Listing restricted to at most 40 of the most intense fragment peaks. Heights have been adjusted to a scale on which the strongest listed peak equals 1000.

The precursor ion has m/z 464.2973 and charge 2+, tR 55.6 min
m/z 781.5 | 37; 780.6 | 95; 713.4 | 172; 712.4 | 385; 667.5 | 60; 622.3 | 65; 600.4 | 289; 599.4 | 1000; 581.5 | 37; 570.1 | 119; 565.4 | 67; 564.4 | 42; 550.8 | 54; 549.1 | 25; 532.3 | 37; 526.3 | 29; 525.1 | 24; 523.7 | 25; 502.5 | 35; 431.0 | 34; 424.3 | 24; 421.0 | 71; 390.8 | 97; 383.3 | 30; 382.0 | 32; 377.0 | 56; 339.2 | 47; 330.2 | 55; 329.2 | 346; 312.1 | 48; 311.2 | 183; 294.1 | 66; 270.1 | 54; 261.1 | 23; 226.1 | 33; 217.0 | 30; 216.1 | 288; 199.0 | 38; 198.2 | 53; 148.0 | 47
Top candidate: SKIPKLIE - confident, 99%
Molecular formula: C43H78N10O12
Calculated mass: 926.5801 Da
Precursor mass error: -0.0 ppm
Explained intensity: 73%
Bond coverage: 4 of 7
From protein: Uncharacterized oxidoreductase C26F1.07 (SPAC26F1.07, Q10494)
Protein positions: 227-234
Precursor neutral mass: 926.580 Da
Residues whose order the peaks leave open: S1-K2, P4-L6
Fragment ions: 148.0 = y1; 198.2 = b2-H2O; 216.1 = b2; 261.1 = y2; 311.2 = b3-H2O; 329.2 = b3; 390.8 = b7^2; 526.3 = a5; 599.4 = y5; 600.4 = y5 iso1; 667.5 = b6; 712.4 = y6; 713.4 = y6 iso1; 780.6 = b7; 781.5 = b7 iso1

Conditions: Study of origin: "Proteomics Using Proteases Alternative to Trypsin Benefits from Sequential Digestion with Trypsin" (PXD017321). The sample was prepared from Schizosaccharomyces pombe OY26. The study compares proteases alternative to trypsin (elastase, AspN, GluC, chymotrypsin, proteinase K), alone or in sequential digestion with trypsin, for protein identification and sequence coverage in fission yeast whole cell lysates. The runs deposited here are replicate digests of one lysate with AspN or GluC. Sample details: strain: oy26; material: whole cell lysate; extract: in-gel digest with GluC. The enzyme used for digestion was Glu-C. MS/MS on LTQ Orbitrap Elite, fragmentation by CID. Expect fragment mass errors of up to 0.5 m/z.